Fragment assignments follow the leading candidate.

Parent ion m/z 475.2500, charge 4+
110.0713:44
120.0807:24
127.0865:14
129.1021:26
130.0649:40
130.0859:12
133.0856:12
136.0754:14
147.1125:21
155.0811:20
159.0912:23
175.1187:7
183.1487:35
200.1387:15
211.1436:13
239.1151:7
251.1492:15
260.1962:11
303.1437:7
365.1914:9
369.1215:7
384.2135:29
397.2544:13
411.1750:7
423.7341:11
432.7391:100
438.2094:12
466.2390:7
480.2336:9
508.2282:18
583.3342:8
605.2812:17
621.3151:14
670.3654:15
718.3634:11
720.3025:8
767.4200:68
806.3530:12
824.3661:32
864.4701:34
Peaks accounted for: 147.11 [y(1) +K] | 260.20 [y(2) +I] | 397.25 [y(3) +H] | 583.33 [y(4) +W] | 670.37 [y(5) +S] | 767.42 [y(6) +P] | 384.21 [y(6)++] | 864.47 [y(7) +P] | 432.74 [y(7)++] | 365.19 [b(3) +NLH] | 466.24 [b(4) +T] | 824.37 [b(7) +WDG] | 129.10 [y(1)-H2O] | 130.09 [y(1)-NH3] | 423.73 [y(7)-H2O++] | 806.35 [b(7)-H2O] | 200.14 [a(2)] | 127.09 [internal GP-CO] | 155.08 [internal GP] | 183.15 [internal PL-CO] | 211.14 [internal PL] | 239.12 [internal HT] | 251.15 [internal LH] | 411.18 [internal SWH] | 508.23 [internal PSWH] | 605.28 [internal PPSWH] | 621.32 [internal PSWHI] | 718.36 [internal PPSWHI] | 110.07 [immonium H] | 159.09 [immonium W]
Peptide matches: {"NLHTWDGPLPPSWHIK": "99%"}
Modifications: none; Formula: C90H128N24O22; Matched intensity: 82%; Protein match: Alpha-N-acetylglucosaminidase (NAGLU, P54802); Location: 206-221; Organism: Homo sapiens; Observed mass: 1896.971 Da

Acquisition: Sample species: Homo sapiens. Sample details: material: urine; clinical group: healthy; extract: protein fraction (ultrafiltration retentate, digested); fraction: fraction 7-9; method: LC-MS/MS, Q Exactive. MS/MS fragmentation: HCD.